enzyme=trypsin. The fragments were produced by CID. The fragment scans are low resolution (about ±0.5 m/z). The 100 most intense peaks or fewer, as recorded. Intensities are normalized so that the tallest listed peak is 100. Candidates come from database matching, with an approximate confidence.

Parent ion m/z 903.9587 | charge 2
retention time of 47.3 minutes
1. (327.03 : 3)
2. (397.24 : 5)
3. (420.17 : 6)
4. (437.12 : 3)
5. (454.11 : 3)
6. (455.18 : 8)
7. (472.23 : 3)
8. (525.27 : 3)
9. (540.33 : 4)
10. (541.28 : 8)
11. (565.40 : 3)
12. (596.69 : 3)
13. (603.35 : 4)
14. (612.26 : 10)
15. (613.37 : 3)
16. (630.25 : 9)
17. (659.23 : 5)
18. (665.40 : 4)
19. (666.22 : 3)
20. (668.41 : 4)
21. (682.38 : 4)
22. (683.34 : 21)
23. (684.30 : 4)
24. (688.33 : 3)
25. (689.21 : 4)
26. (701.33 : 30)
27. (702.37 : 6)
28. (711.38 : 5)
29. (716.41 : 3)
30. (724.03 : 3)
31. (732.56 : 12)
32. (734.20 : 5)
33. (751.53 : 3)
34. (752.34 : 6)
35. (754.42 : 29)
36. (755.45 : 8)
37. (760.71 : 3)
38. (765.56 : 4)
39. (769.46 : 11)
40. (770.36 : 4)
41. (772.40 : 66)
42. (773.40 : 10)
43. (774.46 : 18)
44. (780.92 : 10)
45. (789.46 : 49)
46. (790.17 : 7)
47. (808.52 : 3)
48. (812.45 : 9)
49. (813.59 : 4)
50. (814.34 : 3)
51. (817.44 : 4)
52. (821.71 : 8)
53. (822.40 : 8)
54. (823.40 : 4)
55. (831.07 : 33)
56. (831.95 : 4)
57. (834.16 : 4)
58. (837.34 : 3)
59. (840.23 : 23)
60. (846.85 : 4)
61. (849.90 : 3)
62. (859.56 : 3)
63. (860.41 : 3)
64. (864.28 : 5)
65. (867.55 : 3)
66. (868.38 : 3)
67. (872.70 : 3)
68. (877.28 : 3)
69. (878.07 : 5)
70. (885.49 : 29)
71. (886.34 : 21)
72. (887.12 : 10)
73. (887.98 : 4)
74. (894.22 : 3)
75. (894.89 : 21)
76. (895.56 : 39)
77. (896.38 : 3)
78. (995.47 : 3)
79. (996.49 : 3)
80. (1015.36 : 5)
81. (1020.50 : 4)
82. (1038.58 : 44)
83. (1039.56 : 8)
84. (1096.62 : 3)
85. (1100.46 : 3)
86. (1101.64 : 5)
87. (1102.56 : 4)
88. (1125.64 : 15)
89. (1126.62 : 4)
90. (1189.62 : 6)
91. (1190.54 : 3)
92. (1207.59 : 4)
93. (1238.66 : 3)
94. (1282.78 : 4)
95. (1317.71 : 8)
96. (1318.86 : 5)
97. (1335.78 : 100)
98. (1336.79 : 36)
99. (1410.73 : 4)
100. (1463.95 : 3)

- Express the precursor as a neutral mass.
  Subtract 1.00728 from the m/z and multiply the result by 2: 1805.903 Da.

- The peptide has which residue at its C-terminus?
  K, lysine.

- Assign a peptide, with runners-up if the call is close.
  NDNKPLSPETWQHLK (almost certain, 99%)

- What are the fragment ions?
  y11 at 1335.78, y13++ at 789.46, y8 at 1038.58, y11 iso1 at 1336.79, b14++ at 831.07, precursor-H2O++ at 894.89, b13++ at 774.46, y9 at 1125.64, y12++ at 732.56, b7 at 769.46, y6 at 812.45, b4-NH3 at 455.18, a5 at 541.28, y8 iso1 at 1039.56, y11-H2O at 1317.71, b7-NH3 at 752.34, y3 at 397.24, y5 at 711.38, y11-H2O iso1 at 1318.86, b12 at 1410.73, b6-NH3 at 665.40, b11 at 1282.78, y8-H2O at 1020.50, b6 at 682.38, b7 iso1 at 770.36, y6 iso1 at 813.59, y9 iso1 at 1126.62, b9 at 995.47, y10 at 1238.66, b7-H2O at 751.53, b10 at 1096.62, b4 at 472.23, y12 at 1463.95

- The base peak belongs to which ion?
  m/z: 1335.78 | Ion: y11 | Description: the last 11 residues (PLSPETWQHLK), charge 1+

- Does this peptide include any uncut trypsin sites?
  No, none.